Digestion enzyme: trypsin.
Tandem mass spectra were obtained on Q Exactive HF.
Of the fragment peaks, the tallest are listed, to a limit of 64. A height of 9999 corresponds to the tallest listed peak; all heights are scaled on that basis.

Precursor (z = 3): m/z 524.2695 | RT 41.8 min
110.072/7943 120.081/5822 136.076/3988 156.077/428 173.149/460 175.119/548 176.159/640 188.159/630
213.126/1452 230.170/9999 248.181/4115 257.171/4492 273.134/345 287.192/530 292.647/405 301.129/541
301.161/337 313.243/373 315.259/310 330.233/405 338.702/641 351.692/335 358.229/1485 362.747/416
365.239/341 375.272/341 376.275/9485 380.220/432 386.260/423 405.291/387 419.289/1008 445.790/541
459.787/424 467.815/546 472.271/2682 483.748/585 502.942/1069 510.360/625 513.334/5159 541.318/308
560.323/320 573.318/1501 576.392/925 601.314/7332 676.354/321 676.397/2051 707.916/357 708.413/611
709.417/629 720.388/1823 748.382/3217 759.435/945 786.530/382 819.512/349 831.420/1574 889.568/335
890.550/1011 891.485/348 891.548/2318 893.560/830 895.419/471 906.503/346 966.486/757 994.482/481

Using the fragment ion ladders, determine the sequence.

The precursor at m/z 524.2695, charge 3+, has a neutral mass of 1569.787 Da.

y ladder, read from the C-terminal end, beginning with water plus a proton (19.018):
y1 376.275: +357.257 = K(+229.16)
y2 513.334: +137.059 = H
y3 676.397: +163.063 = Y
From the last y ion to the intact peptide (MH+): 894.40 = a gap (residues unknown)

b ladder, read from the N-terminal end, beginning with a proton (1.007):
b1 358.229: +357.222 = Q with the terminal +229.16
b2 472.271: +114.042 = N
b3 601.314: +129.043 = E
b4 748.382: +147.068 = F
b5 895.419: +147.037 = M(+15.99)
Going from the last b ion to the whole peptide (MH+ minus water): 657.36 = a gap (residues unknown)

The peptide [+229.1629]-QNEFM[+15.9949]YHK[+229.1629] is the match, with a theoretical mass of 1569.802 Da.

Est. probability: 0.99
Explained peaks: 110.072 immonium H; 120.081 immonium F; 136.076 immonium Y; 230.170 whole tag; 257.171 y2^2; 273.134 int. YH-CO; 301.129 int. YH; 330.233 a1; 338.702 y3^2; 358.229 b1; 376.275 y1; 472.271 b2; 502.942 precursor-CH4SO^3; 513.334 y2; 573.318 a3; 601.314 b3; 676.397 y3; 720.388 a4; 748.382 b4; 759.435 y4-CH4SO; 831.420 b5-CH4SO; 895.419 b5; 906.503 y5-CH4SO; 994.482 b6-CH4SO